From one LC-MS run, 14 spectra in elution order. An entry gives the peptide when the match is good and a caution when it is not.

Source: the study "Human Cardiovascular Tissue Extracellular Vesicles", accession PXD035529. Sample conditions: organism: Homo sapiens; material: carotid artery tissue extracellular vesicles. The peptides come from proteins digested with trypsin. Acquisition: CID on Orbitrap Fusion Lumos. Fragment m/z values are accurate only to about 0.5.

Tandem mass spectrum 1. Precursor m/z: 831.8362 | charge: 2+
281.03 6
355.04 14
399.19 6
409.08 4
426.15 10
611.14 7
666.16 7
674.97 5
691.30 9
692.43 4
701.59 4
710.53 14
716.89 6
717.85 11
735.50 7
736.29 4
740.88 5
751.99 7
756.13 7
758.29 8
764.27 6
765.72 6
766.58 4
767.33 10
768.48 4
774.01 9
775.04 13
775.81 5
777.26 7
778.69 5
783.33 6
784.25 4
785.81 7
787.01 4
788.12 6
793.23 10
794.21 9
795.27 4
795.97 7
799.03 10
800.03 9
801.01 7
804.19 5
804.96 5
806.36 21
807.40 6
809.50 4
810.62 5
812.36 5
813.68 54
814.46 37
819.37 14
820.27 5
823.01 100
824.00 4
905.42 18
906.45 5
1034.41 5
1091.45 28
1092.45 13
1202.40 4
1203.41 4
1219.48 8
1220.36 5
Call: ENAEQGEVDM[+31.9898]ESHR (highly likely)
Error: -0.5 ppm; Intensity explained: 43%; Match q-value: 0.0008; Precursor neutral mass: 1661.658 Da
Peak assignments:
y3: 399.19
b4-H2O: 426.15
y11++: 674.97
y5: 691.30
y5 iso1: 692.43
y12++: 710.53
b7: 758.29
y13++: 767.33
y6: 806.36
y6 iso1: 807.40
precursor-H2O++: 823.01
y7: 905.42
y7 iso1: 906.45
y8: 1034.41
y9: 1091.45
y9 iso1: 1092.45
y10-NH3: 1202.40
y10: 1219.48
y10 iso1: 1220.36

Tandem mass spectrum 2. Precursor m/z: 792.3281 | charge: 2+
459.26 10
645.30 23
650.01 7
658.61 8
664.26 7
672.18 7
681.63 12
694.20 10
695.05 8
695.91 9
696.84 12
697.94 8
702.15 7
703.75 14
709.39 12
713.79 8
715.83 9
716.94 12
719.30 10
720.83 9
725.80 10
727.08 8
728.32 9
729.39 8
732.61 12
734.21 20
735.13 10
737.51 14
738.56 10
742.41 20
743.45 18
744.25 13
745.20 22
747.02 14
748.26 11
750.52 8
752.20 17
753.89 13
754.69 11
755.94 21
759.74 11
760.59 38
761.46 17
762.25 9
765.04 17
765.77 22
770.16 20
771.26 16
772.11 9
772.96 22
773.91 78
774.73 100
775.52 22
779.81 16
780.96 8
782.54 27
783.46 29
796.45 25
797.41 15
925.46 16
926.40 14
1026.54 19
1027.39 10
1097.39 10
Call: ELDEATESNEAM[+31.9898]GR (less likely)
Precursor neutral mass: 1582.642 Da
Peak assignments:
a4: 459.26
y6: 709.39
precursor-H2O++: 783.46
y7: 796.45
y7 iso1: 797.41
y8: 925.46
y9: 1026.54
y9 iso1: 1027.39
y10: 1097.39

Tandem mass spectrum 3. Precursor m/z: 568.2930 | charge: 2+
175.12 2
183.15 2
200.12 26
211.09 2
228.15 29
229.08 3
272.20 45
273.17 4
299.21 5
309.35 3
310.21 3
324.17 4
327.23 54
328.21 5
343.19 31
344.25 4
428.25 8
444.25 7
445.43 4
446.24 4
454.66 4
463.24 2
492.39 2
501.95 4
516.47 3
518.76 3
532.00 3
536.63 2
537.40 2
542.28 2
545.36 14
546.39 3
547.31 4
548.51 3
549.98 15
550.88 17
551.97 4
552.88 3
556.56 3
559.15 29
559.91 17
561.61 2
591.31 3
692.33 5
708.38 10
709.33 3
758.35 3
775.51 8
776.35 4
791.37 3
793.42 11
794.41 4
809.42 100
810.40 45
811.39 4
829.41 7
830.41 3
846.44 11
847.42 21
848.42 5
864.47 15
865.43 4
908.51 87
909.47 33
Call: NLVTM[+31.9898]TTAPR (highly likely)
Error: +1.0 ppm; Intensity explained: 80%; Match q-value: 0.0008; Precursor neutral mass: 1134.571 Da
Peak assignments:
y1: 175.12
a2: 200.12
b2-NH3: 211.09
b2: 228.15
y2: 272.20
a3: 299.21
b3-H2O: 309.35
b3-NH3: 310.21
b3: 327.23
y3: 343.19
b4: 428.25
y4: 444.25
y5: 545.36
y5 iso1: 546.39
precursor-H2O++: 559.15
b5: 591.31
b6: 692.33
y6: 708.38
y6 iso1: 709.33
y7-H2O: 791.37
b7: 793.42
b7 iso1: 794.41
y7: 809.42
y7 iso1: 810.40
b8-H2O: 846.44
b8-NH3: 847.42
b8-NH3 iso1: 848.42
b8: 864.47
b8 iso1: 865.43
y8: 908.51
y8 iso1: 909.47

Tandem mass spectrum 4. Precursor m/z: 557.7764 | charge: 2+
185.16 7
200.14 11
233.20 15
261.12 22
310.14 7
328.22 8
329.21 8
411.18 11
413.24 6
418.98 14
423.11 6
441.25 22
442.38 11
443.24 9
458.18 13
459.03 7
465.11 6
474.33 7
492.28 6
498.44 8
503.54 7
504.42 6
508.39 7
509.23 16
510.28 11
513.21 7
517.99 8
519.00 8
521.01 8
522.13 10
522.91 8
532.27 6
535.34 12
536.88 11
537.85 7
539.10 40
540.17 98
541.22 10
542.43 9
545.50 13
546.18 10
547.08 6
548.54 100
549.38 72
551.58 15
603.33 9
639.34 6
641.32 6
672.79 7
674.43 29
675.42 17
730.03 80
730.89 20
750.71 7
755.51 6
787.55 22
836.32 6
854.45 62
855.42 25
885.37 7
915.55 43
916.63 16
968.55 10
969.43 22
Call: LFSQETVM[+31.9898]K (highly likely)
Error: +0.6 ppm; Intensity explained: 24%; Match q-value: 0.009; Precursor neutral mass: 1113.538 Da
Peak assignments:
a2: 233.20
b2: 261.12
y2: 310.14
b4-H2O: 458.18
precursor-H2O++: 548.54
y5: 639.34
y7-H2O: 836.32
y7: 854.45
y7 iso1: 855.42
b8: 968.55

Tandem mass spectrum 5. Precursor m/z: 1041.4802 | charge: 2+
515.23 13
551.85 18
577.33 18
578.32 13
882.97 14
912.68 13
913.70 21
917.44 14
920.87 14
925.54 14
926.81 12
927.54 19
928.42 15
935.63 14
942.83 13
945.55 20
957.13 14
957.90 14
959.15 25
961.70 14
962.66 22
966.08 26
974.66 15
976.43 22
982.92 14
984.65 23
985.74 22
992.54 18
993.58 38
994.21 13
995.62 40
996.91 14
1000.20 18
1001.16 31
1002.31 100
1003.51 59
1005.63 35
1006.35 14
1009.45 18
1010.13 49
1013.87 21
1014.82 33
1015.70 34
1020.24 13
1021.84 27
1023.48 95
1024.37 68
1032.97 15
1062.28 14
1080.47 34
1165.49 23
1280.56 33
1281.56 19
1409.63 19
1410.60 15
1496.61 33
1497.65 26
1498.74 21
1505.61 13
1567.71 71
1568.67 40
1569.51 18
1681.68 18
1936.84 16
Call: TQTAIASEDM[+31.9898]PNTLTEAEK (about even)
Precursor neutral mass: 2080.946 Da
Peak assignments:
b5: 515.23
y5: 577.33
b9: 917.44
y9: 1002.31
y9 iso1: 1003.51
b10: 1080.47
y10: 1165.49
y11: 1280.56
y11 iso1: 1281.56
y12: 1409.63
y12 iso1: 1410.60
y13: 1496.61
y13 iso1: 1497.65
b14: 1505.61
y14: 1567.71
y14 iso1: 1568.67

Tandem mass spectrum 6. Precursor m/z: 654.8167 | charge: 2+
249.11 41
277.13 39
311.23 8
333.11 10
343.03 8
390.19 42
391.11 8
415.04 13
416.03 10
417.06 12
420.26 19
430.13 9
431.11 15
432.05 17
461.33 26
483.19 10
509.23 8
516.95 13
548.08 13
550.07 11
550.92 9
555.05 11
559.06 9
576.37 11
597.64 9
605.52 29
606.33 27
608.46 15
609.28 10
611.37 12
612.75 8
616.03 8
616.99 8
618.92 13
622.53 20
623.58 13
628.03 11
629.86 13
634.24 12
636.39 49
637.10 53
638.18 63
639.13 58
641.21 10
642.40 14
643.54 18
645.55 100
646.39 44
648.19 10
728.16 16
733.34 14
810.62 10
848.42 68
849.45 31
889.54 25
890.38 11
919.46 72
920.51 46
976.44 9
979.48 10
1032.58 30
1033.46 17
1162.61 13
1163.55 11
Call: M[+31.9898]LLADQGQSWK (highly likely)
Error: +0.7 ppm; Intensity explained: 47%; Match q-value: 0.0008; Precursor neutral mass: 1307.619 Da
Peak assignments:
a2: 249.11
b2: 277.13
y2: 333.11
b3: 390.19
b3 iso1: 391.11
y3: 420.26
b4: 461.33
y9++: 516.95
b5: 576.37
precursor-H2O++: 645.55
y6: 733.34
y7: 848.42
y7 iso1: 849.45
b8: 889.54
b8 iso1: 890.38
y8: 919.46
y8 iso1: 920.51
b9: 976.44
y9: 1032.58
y9 iso1: 1033.46
b10: 1162.61
b10 iso1: 1163.55

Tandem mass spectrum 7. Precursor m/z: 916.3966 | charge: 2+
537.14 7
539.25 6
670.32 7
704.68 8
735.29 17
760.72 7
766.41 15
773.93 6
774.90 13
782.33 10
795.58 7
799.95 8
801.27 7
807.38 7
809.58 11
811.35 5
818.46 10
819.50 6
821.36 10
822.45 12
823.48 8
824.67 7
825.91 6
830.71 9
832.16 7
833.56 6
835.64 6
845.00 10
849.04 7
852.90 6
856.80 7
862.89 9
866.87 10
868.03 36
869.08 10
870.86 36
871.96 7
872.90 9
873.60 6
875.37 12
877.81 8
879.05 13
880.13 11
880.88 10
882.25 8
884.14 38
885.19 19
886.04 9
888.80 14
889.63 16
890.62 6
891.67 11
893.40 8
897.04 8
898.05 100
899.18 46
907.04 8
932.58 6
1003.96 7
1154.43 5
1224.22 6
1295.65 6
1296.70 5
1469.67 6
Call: unassigned
Precursor neutral mass: 1830.779 Da

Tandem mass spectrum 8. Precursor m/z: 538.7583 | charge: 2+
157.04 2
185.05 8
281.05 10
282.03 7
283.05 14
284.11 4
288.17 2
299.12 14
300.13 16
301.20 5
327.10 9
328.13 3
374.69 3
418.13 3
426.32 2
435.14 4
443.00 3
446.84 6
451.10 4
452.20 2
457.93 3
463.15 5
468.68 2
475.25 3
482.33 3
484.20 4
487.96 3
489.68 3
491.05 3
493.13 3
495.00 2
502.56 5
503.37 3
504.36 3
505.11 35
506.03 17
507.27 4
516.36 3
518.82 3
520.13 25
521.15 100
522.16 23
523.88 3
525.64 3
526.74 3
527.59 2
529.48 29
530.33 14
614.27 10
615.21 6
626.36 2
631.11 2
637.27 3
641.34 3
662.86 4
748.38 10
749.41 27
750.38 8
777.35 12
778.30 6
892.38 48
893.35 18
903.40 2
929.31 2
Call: ALDYYM[+31.9898]LR (highly likely)
Error: +1.1 ppm; Intensity explained: 26%; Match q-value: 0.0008; Precursor neutral mass: 1075.502 Da
Peak assignments:
b2: 185.05
y2: 288.17
b3: 300.13
b4: 463.15
precursor-H2O++: 529.48
y4: 614.27
b5: 626.36
y5: 777.35
y5 iso1: 778.30
y6: 892.38
y6 iso1: 893.35

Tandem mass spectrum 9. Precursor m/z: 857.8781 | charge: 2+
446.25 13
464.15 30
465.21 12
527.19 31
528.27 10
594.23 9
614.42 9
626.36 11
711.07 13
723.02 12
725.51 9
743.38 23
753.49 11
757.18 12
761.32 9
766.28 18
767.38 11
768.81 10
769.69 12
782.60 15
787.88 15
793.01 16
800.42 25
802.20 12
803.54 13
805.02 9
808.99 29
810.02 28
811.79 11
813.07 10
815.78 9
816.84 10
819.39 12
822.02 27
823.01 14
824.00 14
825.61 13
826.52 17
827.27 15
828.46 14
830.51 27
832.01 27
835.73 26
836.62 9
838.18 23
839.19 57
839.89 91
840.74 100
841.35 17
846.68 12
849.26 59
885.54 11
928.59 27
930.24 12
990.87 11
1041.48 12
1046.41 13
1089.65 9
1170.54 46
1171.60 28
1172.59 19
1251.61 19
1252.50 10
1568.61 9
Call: DENSVELTM[+31.9898]AEGPYK (highly likely)
Error: +0.8 ppm; Intensity explained: 25%; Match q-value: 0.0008; Precursor neutral mass: 1713.742 Da
Peak assignments:
b4: 446.25
y4: 464.15
y4 iso1: 465.21
b5-H2O: 527.19
y14++: 800.42
precursor-H2O++: 849.26
y8: 928.59
y9: 1041.48
y10: 1170.54
y10 iso1: 1171.60
b11: 1251.61
b11 iso1: 1252.50
b14: 1568.61

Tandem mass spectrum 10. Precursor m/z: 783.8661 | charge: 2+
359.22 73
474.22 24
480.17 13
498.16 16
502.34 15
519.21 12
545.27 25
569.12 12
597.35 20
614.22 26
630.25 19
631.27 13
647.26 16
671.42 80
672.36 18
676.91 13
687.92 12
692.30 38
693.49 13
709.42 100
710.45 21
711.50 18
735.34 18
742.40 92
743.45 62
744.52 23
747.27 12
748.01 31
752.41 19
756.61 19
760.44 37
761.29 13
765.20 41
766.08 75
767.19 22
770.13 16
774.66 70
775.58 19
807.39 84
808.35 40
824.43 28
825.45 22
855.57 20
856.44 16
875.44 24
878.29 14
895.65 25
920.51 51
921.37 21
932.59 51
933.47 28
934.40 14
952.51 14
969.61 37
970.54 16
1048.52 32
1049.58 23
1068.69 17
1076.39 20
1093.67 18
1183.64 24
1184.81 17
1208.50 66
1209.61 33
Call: AM[+31.9898]GNLQIDFADPSR (more likely than not)
Precursor neutral mass: 1565.718 Da
Peak assignments:
y3: 359.22
y4: 474.22
b5: 519.21
y5: 545.27
b6-NH3: 630.25
b6: 647.26
y6: 692.30
y6 iso1: 693.49
b7-H2O: 742.40
b7: 760.44
b7 iso1: 761.29
precursor-H2O++: 774.66
y7: 807.39
y7 iso1: 808.35
b8: 875.44
y8: 920.51
y8 iso1: 921.37
y9: 1048.52
y9 iso1: 1049.58
b10-NH3: 1076.39
b11: 1208.50
b11 iso1: 1209.61

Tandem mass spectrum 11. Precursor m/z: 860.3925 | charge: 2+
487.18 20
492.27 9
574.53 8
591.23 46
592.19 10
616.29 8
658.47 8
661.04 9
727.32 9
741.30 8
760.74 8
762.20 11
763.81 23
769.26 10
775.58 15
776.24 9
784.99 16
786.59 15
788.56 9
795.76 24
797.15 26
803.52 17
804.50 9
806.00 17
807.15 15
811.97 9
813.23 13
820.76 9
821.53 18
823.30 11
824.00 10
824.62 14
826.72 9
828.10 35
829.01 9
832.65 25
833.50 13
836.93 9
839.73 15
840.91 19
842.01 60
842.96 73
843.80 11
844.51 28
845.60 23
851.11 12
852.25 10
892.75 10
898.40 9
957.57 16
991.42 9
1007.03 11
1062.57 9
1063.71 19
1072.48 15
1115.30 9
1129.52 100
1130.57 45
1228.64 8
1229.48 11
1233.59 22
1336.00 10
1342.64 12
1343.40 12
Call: M[+31.9898]DVNVGDIDIEGPEGK (highly likely)
Error: +2.1 ppm; Intensity explained: 31%; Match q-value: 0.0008; Precursor neutral mass: 1718.770 Da
Peak assignments:
y5: 487.18
b4: 492.27
b5: 591.23
b5 iso1: 592.19
y6: 616.29
y8: 844.51
y9: 957.57
b9: 991.42
y10: 1072.48
y11: 1129.52
y11 iso1: 1130.57
y12: 1228.64
b11: 1233.59
y13: 1342.64

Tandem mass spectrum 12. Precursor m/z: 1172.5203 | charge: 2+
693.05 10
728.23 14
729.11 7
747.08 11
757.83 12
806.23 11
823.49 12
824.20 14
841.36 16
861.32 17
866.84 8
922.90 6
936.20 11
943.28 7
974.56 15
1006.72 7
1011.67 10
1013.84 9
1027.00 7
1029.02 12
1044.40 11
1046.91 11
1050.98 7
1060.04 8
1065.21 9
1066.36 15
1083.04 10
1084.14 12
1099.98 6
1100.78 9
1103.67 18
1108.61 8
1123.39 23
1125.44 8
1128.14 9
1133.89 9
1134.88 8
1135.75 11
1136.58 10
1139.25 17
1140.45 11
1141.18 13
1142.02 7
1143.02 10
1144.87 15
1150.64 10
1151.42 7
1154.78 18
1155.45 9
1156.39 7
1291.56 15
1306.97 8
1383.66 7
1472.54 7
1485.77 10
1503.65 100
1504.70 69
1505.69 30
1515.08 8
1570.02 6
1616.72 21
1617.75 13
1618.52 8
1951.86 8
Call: NDYATM[+31.9898]LPDSTEIDQDTINR (less likely)
Precursor neutral mass: 2343.026 Da
Peak assignments:
b6: 728.23
b6 iso1: 729.11
b7-NH3: 824.20
b7: 841.36
y7: 861.32
y8: 974.56
b10-NH3: 1123.39
b10: 1140.45
y11: 1291.56
y13: 1503.65
y13 iso1: 1504.70
y14: 1616.72
y14 iso1: 1617.75
y17: 1951.86

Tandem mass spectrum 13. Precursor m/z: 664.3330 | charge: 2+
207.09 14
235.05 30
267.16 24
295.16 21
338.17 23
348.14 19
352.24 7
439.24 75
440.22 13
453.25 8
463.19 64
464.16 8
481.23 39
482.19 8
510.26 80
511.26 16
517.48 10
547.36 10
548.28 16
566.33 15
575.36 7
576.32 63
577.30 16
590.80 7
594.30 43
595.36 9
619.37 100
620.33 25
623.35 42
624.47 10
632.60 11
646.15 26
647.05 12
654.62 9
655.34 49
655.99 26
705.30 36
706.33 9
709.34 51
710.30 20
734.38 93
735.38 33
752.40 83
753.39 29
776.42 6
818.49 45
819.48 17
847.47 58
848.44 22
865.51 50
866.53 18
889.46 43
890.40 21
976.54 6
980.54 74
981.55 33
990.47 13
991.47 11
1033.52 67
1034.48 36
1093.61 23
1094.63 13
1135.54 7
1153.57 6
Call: M[+31.9898]ALDIEIATYR (highly likely)
Error: +1.9 ppm; Intensity explained: 58%; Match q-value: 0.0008; Precursor neutral mass: 1326.651 Da
Peak assignments:
a2: 207.09
b2: 235.05
y2: 338.17
b3: 348.14
y3: 439.24
y3 iso1: 440.22
b4: 463.19
b4 iso1: 464.16
y4: 510.26
y4 iso1: 511.26
y9++: 547.36
a5: 548.28
b5: 576.32
b5 iso1: 577.30
y5: 623.35
y5 iso1: 624.47
precursor-H2O++: 655.34
b6: 705.30
b6 iso1: 706.33
y6: 752.40
y6 iso1: 753.39
b7: 818.49
b7 iso1: 819.48
y7: 865.51
y7 iso1: 866.53
b8: 889.46
b8 iso1: 890.40
y8: 980.54
y8 iso1: 981.55
b9: 990.47
b9 iso1: 991.47
y9: 1093.61
y9 iso1: 1094.63
b10-H2O: 1135.54
b10: 1153.57

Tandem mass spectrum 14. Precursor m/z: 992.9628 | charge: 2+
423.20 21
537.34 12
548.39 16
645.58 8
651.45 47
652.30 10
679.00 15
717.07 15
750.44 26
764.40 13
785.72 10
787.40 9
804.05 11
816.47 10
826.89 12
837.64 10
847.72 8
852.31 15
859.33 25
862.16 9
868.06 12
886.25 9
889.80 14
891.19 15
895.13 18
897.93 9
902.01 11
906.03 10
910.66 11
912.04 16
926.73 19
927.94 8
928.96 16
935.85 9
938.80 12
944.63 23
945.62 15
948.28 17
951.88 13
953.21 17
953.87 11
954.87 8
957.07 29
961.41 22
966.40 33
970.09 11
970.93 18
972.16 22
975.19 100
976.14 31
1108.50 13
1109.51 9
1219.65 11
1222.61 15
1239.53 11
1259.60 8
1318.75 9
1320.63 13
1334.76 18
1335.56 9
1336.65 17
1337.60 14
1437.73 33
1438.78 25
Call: TFAEVTDLDNEVNNM[+31.9898]LK (more likely than not)
Precursor neutral mass: 1983.911 Da
Peak assignments:
y3: 423.20
y4: 537.34
b5: 548.39
y5: 651.45
y5 iso1: 652.30
y6: 750.44
b7: 764.40
y9: 1108.50
y9 iso1: 1109.51
b12: 1334.76
y11: 1336.65
y11 iso1: 1337.60
y12: 1437.73
y12 iso1: 1438.78